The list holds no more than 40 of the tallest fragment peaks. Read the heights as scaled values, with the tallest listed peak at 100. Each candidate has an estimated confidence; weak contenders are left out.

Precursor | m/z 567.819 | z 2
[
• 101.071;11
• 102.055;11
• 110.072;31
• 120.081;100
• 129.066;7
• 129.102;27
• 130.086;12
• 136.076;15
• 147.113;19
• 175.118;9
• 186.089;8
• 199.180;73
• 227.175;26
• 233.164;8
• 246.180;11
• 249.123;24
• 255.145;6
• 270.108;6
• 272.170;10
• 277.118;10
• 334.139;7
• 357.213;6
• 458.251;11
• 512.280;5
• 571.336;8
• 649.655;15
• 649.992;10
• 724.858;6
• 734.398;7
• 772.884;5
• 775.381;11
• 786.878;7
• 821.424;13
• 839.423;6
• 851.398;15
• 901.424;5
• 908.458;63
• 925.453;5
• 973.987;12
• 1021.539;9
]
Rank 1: LLSSYLWPR
Assignment confidence: 99%
PTMs: none
Chemical formula: C55H83N13O13
Matched intensity: 38%
Bond coverage: 8 of 8
Protein's organism: Mus musculus
Stretches of unproven order: none
Explained peaks: 175.12 y1, 272.17 y2, 458.25 y3, 571.34 y4, 734.40 y5, 821.42 y6, 908.46 y7, 1021.54 y8, 227.18 b2, 255.15 y2-NH3, 199.18 a2, 136.08 Y immonium

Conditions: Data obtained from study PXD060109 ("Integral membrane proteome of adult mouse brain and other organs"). organism=Mus musculus. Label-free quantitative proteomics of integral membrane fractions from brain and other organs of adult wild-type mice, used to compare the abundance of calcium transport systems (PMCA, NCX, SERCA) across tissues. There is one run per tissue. Conditions of this sample: genotype: wild type; material: spleen; extract: integral membrane fraction (carbonate-extracted); time: adult. The protease used was trypsin.